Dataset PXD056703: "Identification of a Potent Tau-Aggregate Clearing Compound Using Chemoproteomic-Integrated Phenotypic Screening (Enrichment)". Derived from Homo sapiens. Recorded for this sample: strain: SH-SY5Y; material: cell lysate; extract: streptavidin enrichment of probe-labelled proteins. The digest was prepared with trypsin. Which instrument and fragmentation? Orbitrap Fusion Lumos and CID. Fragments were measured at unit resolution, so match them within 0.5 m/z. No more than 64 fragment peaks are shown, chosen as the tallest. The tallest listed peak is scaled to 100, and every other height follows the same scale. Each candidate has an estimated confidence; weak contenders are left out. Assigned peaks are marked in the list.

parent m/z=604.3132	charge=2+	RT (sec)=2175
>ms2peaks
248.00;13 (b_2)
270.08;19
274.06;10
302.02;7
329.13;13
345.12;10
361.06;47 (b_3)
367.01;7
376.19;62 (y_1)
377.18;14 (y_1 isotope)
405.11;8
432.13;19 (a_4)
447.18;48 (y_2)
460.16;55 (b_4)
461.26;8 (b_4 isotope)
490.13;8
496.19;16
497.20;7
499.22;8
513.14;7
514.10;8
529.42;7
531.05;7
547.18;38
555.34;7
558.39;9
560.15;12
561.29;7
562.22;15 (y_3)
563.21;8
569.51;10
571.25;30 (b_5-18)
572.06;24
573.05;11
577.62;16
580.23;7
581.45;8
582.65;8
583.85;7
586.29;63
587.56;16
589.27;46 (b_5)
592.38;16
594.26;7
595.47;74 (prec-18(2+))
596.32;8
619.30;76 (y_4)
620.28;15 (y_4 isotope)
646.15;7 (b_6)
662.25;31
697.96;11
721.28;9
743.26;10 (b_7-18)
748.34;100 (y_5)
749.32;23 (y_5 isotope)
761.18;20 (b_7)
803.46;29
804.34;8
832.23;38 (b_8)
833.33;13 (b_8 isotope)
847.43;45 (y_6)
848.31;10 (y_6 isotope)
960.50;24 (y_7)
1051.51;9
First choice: SC(cam)LVEGDAK(tmt) (prob. 99%)
Modifications: carbamidomethylation on C2 and a TMT 6/10/11-plex tag on K9
Molecular formula: C47[13C]4H87N12[15N]O18S
Mass error: +0.1 ppm
Protein match: Tyrosine-protein phosphatase non-receptor type 12 (PTPN12, Q05209)
Precursor neutral mass: 1206.612 Da